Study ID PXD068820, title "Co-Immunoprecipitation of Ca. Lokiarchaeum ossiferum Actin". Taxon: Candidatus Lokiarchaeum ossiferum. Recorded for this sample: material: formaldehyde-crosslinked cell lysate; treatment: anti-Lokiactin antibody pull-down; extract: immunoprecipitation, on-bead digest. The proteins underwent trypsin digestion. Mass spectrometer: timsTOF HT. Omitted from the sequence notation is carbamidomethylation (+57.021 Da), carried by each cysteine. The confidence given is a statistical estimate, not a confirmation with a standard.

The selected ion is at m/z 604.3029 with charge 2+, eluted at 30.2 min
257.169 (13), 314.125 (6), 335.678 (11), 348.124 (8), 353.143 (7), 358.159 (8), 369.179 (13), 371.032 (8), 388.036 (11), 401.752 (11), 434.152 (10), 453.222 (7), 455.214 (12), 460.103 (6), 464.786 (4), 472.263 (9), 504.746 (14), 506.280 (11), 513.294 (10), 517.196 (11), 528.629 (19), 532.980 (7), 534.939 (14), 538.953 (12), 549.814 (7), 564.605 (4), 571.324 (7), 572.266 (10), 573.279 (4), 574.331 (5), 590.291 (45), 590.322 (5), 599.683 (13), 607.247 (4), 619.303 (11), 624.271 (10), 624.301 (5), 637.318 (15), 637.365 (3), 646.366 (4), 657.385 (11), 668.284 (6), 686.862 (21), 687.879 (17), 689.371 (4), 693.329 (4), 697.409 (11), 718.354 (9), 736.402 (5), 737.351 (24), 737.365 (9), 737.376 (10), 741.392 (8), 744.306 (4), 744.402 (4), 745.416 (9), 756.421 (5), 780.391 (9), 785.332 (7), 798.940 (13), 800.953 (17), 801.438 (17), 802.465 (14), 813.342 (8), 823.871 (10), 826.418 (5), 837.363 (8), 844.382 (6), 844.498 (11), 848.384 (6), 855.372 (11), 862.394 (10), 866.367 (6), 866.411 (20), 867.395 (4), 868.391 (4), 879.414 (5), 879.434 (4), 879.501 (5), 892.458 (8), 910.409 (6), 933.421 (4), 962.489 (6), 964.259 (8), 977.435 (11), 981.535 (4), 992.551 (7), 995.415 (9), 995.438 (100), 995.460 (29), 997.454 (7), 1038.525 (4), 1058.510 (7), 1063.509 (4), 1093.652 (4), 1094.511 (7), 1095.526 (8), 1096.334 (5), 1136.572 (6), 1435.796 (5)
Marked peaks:
358.159: int. VEE
369.179: y7²⁺
590.291: y6
737.351: y7
848.384: y8-H2O
866.411: y8
977.435: y9-H2O
995.438: y9
1094.511: y10
Likeliest peptide: IVEEFGADTAR
Assignment confidence: very high
Mods: none
Chemical formula: C52H82N14O19
Monoisotopic mass: 1206.5881 Da
Error: +2.6 ppm
Share of listed intensity explained: 23%
Bonds covered: 5 of 10
Stretches of unproven order: G6-R11